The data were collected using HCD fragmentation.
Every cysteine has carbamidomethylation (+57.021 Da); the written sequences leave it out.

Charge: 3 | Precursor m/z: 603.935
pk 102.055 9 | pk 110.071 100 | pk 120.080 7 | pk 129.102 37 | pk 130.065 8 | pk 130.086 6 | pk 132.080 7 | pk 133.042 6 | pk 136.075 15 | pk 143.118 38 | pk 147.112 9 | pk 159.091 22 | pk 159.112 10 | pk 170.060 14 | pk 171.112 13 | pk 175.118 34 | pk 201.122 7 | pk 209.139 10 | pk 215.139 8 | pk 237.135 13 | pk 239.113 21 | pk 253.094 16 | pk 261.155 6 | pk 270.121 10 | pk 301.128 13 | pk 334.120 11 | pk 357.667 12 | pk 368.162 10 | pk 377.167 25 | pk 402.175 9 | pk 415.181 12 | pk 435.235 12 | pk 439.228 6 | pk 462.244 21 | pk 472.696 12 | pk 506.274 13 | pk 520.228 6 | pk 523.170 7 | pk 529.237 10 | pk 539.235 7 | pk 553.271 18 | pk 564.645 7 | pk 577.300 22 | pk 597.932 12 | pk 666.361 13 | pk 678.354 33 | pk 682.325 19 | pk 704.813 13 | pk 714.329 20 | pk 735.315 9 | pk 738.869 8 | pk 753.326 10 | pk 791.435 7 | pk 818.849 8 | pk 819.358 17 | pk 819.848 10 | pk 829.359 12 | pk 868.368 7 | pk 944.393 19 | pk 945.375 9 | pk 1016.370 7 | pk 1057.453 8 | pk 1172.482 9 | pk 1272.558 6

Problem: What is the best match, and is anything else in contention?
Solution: HTYHVDIN[Deamidated]DHDWTR (99%)

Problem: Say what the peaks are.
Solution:
  175.118 y1
  462.244 y3
  714.329 y5
  357.667 y5^2+
  829.359 y6
  415.181 y6^2+
  472.696 y7^2+
  529.237 y8^2+
  1172.482 y9
  704.813 y11^2+
  239.113 b2
  402.175 b3
  539.235 b4
  270.121 b4^2+
  753.326 b6
  377.167 b6^2+
  520.228 y8-18^2+
  735.315 b6-18
  368.162 b6-18^2+
  597.932 precursor-18^3+
  209.139 internal HV-28
  237.135 internal HV
  253.094 internal DH
  301.128 internal YH
  110.071 immonium H
  136.075 immonium Y
  159.091 immonium W

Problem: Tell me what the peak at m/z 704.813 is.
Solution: m/z 704.813 is labelled y11^2+, which refers to the last 11 residues (HVDINDHDWTR), charge 2+.

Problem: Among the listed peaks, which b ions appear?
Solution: b2, b3, b4 and b6.

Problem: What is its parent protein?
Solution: Semenogelin-2 (SEMG2, Q02383), residues 67 to 80.

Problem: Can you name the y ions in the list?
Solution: y1, y3, y5, y6, y7, y8, y9 and y11.